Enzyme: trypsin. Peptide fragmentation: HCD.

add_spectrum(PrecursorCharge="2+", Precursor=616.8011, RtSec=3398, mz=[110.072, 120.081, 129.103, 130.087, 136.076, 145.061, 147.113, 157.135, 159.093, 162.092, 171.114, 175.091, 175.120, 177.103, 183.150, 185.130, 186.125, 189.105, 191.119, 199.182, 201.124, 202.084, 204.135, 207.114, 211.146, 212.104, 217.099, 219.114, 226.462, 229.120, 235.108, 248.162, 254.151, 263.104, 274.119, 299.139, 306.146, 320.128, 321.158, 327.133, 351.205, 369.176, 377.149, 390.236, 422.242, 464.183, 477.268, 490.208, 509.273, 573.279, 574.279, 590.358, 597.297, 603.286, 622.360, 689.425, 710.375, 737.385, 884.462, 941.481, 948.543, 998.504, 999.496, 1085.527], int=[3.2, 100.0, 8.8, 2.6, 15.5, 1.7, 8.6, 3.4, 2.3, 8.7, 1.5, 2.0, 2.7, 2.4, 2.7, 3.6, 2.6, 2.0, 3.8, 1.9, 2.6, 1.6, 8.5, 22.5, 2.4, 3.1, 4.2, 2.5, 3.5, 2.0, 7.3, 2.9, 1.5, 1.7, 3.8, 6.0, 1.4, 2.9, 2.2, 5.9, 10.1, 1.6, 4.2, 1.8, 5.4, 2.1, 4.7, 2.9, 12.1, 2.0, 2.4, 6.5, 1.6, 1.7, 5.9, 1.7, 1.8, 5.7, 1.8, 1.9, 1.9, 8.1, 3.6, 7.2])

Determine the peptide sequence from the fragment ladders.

Given a precursor m/z of 616.8011 and a charge of 2+, the neutral mass equals 1231.588 Da.

y series, read from the C-terminus, beginning at water plus a proton (19.018):
y1 147.113: +128.095 = K
y2 204.135: +57.022 = G
y3 351.205: +147.070 = F
y4 422.242: +71.037 = A
y5 509.273: +87.031 = S
y6 622.360: +113.087 = L/I
y7 737.385: +115.025 = D
y8 884.462: +147.077 = F
y9 941.481: +57.019 = G
y10 998.504: +57.023 = G
y11 1085.527: +87.023 = S
From the last y ion up to MH+: 147.07 = F

The peptide FSGGFDISAFGK is the match, with a theoretical mass of 1231.587 Da. The masses do not tell L from I, so that choice is not read from the ladders.

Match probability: 99%
Peaks accounted for: 120.081 is imm(F); 129.103 is y1-H2O; 130.087 is y1-NH3; 145.061 is internal SG; 147.113 is y1; 186.125 is y2-H2O; 191.119 is internal AF-CO; 201.124 is internal IS; 202.084 is internal SGG; 204.135 is y2; 207.114 is a2; 217.099 is b2-H2O; 219.114 is internal AF; 229.120 is internal DI; 235.108 is b2; 263.104 is internal FD; 274.119 is b3-H2O; 306.146 is internal SAF; 320.128 is internal GFD; 351.205 is y3; 377.149 is internal GGFD; 422.242 is y4; 509.273 is y5; 622.360 is y6; 737.385 is y7; 884.462 is y8; 941.481 is y9; 998.504 is y10; 1085.527 is y11
Likely co-fragmented peptide: YYYLPNASDAVISAATK (3+), giving 248.162 is y2; 327.133 is b2; 390.236 is y4; 477.268 is y5; 590.358 is y6; 603.286 is b4; 689.425 is y7